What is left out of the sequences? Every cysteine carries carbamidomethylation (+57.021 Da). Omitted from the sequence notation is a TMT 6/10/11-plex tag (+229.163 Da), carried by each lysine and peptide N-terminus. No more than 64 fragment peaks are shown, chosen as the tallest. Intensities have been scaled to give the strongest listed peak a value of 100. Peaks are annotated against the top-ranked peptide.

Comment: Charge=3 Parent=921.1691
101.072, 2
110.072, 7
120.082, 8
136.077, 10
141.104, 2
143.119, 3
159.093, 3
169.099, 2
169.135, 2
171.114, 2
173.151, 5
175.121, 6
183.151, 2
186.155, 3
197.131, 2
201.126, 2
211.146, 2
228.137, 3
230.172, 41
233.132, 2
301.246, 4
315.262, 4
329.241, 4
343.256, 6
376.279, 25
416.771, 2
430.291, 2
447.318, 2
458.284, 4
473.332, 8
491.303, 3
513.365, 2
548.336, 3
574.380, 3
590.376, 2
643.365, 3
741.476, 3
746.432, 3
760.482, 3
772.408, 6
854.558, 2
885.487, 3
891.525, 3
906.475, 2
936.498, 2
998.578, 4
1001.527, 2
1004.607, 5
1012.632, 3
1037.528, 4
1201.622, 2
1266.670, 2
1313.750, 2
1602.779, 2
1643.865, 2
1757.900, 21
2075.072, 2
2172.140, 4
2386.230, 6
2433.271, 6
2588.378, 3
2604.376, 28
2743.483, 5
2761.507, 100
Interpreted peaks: y(1)+ +K (376.279), y(2)+ +N(+0.98) (491.303), y(3)+ +V (590.376), y(5)+ +AV (760.482), y(6)+ +M (891.525), y(7)+ +I (1004.607), y(19)+ (2433.271), b(1)+ +V (329.241), b(2)+ +E (458.284), b(4)+ +GQ (643.365), b(5)+ +E (772.408), b(6)+ +L (885.487), b(7)+ +L (998.578), b(13)+ (1757.900), b(15)++ +IM (1001.527), b(17)+ +AV (2172.140), b(19)+ +VN(+0.98) (2386.230), a(1)+ (301.246), a(2)+ (430.291), prec+ (2761.507), imm Q (101.072), whole tag (230.172)
Rank 1: VEGQELLVMREEDIMAVVN(+0.98)K - 99%
Chemical formula: C114[13C]8H207N27[15N]2O38S2
Monoisotopic mass: 2760.4807 Da
Precursor mass error: +1.7 ppm
Explained intensity: 61%
Backbone bonds with an ion: 12 of 19
From protein: Co-chaperonin GroES (groES, Q0KDR8)
Residues: 77-96
Observed mass: 2760.485 Da

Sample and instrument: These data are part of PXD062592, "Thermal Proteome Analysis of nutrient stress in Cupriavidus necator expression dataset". The sample was obtained from Cupriavidus necator H16. Sample details: strain: H16; material: cells. Enzymatic digestion was performed using trypsin. Instrument: Q Exactive. Fragments with a clear isotope pattern were recalculated as singly charged ions.